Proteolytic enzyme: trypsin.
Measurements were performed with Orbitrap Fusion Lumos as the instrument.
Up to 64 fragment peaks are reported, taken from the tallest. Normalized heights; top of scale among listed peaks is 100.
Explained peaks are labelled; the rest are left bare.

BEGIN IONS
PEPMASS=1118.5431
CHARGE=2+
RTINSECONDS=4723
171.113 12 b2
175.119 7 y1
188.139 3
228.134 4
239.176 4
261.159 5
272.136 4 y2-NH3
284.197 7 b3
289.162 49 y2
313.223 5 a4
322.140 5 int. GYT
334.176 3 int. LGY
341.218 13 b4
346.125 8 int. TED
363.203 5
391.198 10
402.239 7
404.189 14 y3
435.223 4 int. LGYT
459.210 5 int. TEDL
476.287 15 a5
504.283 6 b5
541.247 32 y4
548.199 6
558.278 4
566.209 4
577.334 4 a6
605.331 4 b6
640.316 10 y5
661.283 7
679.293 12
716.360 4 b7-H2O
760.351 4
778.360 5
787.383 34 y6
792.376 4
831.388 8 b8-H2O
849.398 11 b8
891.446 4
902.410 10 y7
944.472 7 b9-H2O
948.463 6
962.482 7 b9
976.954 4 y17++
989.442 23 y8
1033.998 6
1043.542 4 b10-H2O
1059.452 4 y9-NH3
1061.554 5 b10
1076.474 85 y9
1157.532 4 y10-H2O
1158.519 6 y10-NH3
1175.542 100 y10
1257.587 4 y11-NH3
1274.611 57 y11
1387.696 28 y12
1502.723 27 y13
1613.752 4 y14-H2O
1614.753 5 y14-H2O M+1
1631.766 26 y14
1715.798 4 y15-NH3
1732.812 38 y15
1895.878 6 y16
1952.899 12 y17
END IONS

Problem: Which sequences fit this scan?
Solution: GILGYTEDLVVSSDFVHDNR
Conf.: 99%
Other possibilities: none found

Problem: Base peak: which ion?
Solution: The annotation at m/z 1175.542 is y10, which stands for the last 10 residues (VSSDFVHDNR), charge 1+.

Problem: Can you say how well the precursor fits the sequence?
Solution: Referenced to the computed m/z of 1118.5477, the error is -4.1 ppm.

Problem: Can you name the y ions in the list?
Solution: y1, y2, y3, y4, y5, y6, y7, y8, y9, y10, y11, y12, y13, y14, y15, y16 and y17.